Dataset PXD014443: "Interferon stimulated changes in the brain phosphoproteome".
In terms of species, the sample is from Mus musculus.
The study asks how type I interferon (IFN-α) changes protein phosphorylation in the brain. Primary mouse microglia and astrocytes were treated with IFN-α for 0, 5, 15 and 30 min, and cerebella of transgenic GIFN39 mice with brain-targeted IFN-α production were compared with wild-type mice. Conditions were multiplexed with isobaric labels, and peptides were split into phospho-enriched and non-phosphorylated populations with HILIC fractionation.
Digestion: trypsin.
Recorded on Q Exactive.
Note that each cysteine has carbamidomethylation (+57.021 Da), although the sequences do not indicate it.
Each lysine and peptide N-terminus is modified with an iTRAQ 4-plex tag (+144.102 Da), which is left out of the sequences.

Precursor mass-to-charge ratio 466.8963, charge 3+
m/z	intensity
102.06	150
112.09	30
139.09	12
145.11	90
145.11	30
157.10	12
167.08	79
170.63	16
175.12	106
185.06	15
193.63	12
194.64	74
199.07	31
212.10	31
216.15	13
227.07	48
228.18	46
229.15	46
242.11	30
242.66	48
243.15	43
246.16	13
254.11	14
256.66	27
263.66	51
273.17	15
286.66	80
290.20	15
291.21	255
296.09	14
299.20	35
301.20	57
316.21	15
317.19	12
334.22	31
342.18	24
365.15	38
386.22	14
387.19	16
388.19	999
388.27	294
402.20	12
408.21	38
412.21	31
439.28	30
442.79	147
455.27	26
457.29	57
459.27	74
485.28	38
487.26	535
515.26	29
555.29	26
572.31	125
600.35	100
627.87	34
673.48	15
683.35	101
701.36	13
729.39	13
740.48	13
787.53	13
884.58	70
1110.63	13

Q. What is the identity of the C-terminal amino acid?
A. That is lysine (K).

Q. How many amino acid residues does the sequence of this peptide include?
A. Length: 10 residues.

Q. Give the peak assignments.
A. 291.21 (y1 +K) | 388.27 (y2 +P) | 194.64 (y2++) | 216.15 (b1 +A) | 273.17 (b2 +G) | 388.19 (b3 +D) | 487.26 (b4 +V) | 600.35 (b5 +L) | 729.39 (b6 +E) | 457.29 (y3-H3PO4) | 229.15 (y3-H3PO4++) | 572.31 (y4-H3PO4) | 286.66 (y4-H3PO4++) | 701.36 (y5-H3PO4) | 459.27 (a4) | 102.06 (immonium E) | 145.11 (cleaved tag)

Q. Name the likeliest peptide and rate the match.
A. AGDVLEDS(+79.97)PK, probability 0.99

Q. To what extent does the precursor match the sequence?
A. Referenced to the computed m/z of 466.8967, the error is -0.9 ppm.